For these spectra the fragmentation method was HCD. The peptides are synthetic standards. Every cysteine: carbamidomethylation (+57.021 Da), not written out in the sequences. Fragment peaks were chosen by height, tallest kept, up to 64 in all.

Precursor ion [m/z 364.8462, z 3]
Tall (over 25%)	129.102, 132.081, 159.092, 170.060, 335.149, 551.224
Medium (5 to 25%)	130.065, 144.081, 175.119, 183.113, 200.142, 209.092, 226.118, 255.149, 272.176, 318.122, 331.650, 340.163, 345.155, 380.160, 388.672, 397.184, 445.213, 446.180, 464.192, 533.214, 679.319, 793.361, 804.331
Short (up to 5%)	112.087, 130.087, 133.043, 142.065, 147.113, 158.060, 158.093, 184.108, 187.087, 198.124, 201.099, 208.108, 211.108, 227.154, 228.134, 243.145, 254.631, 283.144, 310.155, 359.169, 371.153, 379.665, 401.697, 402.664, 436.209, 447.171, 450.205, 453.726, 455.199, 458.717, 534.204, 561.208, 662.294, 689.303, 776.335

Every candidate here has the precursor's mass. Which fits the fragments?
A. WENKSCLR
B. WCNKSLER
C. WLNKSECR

Answer: C, WLNKSECR.

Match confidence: very high
Fragment annotation: R-NH3 immonium = 112.087, C(cam) immonium = 133.043, y1-NH3 = 158.093, W immonium = 159.092, y1 = 175.119, int. LN = 228.134, int. NK = 243.145, a2 = 272.176, y2-NH3 = 318.122, y5-NH3++ = 331.650, y2 = 335.149, y5++ = 340.163, prec-NH3+++ = 359.169, y6-NH3++ = 388.672, y6++ = 397.184, y7-NH3++ = 445.213, y3-H2O = 446.180, y7++ = 453.726, y3 = 464.192, y4-H2O = 533.214, y4 = 551.224, y5-NH3 = 662.294, y5 = 679.319, y6-NH3 = 776.335, y6 = 793.361